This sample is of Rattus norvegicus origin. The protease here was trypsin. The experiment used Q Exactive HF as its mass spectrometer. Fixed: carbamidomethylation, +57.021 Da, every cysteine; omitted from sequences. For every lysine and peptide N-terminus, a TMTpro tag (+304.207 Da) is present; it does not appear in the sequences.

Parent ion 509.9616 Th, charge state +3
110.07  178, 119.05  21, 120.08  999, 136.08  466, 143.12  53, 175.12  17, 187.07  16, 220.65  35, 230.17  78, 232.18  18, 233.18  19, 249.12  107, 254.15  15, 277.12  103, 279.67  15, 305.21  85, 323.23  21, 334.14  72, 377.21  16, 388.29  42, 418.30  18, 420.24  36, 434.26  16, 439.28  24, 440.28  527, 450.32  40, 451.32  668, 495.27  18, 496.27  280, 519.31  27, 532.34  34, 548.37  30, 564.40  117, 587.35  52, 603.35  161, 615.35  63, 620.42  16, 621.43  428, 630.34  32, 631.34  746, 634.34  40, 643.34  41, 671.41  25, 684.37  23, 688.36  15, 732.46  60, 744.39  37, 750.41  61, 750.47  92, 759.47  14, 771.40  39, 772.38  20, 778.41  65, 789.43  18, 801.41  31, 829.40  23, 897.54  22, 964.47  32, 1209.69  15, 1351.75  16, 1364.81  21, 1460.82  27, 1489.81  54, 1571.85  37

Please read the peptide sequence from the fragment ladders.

The precursor at m/z 509.9616 with charge 3+ has a neutral mass of 1526.863 Da.

The y ions, taken from the C-terminus, build up from water plus a proton (19.018):
y1 451.32: +432.30 = K(+304.21)
y2 564.40: +113.08 = L/I
y3 621.43: +57.03 = G
y4 750.47: +129.04 = E
y5 897.54: +147.07 = F
What remains between the final y ion and the whole peptide (MH+)? 630.33 = a gap consistent with Y + Y, after taking off the terminal +304.21

We read the b series from the N-terminus, starting from a proton (1.007):
b2 631.34: +630.33 = a gap consistent with Y + Y, after taking off the terminal +304.21
b3 778.41: +147.07 = F
b? 964.47: +186.06 = tentatively W, or A + D, or E + G, order unknown
Step from the final b ion to the whole peptide (MH+ - H2O): 545.39 = tentatively K(+304.21) + L/I, order unknown

What the steps support is [630.33]FEGLK; they leave the rest open. I and L are not distinguished.

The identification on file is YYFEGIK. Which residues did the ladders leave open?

[+304.2071]-YY weighs 630.334, for the gap of 630.33.
Its calculated mass is 1526.863 Da, and the precursor gives 1526.863.

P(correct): 99%
Explained peaks: 120.08 Imm-F, 136.08 Imm-Y, 187.07 int(EG), 249.12 int(FE-CO), 277.12 int(FE), 305.21 intact tag, 334.14 int(FEG), 440.28 a1, 451.32 y1, 564.40 y2, 603.35 a2, 621.43 y3, 631.34 b2, 732.46 y4-H2O, 750.41 a3, 750.47 y4, 778.41 b3, 897.54 y5, 964.47 b5